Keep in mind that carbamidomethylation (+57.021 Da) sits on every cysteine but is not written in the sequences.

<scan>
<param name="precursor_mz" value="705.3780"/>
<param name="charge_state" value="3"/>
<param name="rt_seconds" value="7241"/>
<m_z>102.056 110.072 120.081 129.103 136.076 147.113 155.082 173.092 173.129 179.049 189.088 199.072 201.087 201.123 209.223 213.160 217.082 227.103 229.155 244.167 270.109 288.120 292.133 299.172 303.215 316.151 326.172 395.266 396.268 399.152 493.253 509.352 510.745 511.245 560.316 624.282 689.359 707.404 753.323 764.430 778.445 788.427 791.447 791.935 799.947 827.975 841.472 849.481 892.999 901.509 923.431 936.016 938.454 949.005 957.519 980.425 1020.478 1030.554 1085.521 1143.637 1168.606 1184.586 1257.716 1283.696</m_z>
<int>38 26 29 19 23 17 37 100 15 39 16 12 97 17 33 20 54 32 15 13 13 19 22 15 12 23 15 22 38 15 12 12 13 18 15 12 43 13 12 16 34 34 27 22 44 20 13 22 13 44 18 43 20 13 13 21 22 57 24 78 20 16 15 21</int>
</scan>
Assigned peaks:
102.056 imm. E
129.103 y1-H2O
147.113 y1
173.092 a2
189.088 int ES-CO
199.072 int ES-H2O
201.087 b2
213.160 int LV
217.082 int ES
270.109 b3-H2O
288.120 b3
299.172 int ANL
303.215 y2
316.151 int SEV
399.152 b4-H2O
560.316 y4
689.359 y5
707.404 y11(2+)
764.430 y12(2+)
788.427 y6
799.947 y13(2+)
849.481 y14(2+)
901.509 y7
949.005 y16-NH3(2+)
957.519 y16(2+)
1030.554 y8
1143.637 y9
1283.696 y10-NH3
Proposed sequence: AESEVANLR(+0.98)LELVEQERK
Assignment confidence: moderate
Next best: AESEVAN(+0.98)LRLELVEQERK (very weak)
Species: Homo sapiens
Neutral mass: 2113.112 Da
Probable co-eluting peptide: NPSGHCLVDLPGLEGCYPK, 3+, precursor 705.00. Ions: y2 244.167, y5 624.282, y6 753.323, y8 923.431, b9 980.425, y9 1020.478

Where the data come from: Sample: Homo sapiens. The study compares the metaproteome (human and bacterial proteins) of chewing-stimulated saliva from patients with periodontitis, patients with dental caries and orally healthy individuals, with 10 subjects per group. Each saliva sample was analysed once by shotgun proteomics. Sample details: material: stimulated saliva; extract: LysC and trypsin digest; method: nano-LC C18 reversed phase, Q Exactive HF, top12 DDA HCD. The enzyme used for digestion was trypsin. Fragmentation was carried out by HCD.